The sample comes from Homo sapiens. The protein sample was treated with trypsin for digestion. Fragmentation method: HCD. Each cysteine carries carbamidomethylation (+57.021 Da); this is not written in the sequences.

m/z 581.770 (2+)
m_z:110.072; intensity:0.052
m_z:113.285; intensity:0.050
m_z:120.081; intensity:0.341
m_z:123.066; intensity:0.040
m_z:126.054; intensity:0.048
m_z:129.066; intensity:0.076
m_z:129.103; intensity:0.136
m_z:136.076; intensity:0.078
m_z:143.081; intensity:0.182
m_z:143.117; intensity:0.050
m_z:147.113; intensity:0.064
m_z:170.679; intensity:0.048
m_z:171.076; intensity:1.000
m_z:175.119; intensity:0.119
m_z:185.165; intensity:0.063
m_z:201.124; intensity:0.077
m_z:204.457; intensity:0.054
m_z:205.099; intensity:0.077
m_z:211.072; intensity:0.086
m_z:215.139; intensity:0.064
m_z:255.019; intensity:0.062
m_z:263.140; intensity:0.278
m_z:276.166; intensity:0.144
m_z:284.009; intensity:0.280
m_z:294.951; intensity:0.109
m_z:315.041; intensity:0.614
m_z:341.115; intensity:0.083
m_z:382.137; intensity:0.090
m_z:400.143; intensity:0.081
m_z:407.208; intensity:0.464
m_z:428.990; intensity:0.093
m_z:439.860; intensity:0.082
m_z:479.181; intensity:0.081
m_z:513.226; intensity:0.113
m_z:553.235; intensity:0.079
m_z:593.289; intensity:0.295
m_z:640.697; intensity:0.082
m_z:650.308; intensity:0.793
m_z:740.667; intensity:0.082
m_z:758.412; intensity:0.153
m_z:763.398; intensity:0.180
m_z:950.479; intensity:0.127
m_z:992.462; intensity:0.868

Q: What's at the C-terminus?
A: Arginine, symbol R.

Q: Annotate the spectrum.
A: 143.081 = a1, 171.076 = b1, 175.119 = y1, 211.072 = b2-NH3, 276.166 = y2, 382.137 = b4-H2O, 400.143 = b4, 407.208 = y3, 513.226 = b5, 593.289 = y4, 650.308 = y5, 763.398 = y6, 992.462 = y9

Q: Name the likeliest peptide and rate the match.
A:
#1 [+42.0106]-QGGDLGWMTR: 99%

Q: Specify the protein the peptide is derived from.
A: Peptidyl-prolyl cis-trans isomerase NIMA-interacting 4 (PIN4, Q9Y237), residues 78 to 87.

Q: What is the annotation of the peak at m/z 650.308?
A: m/z 650.308: y5, the last 5 residues (GWMTR), charge 1+.

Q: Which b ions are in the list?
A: b1, b4 and b5.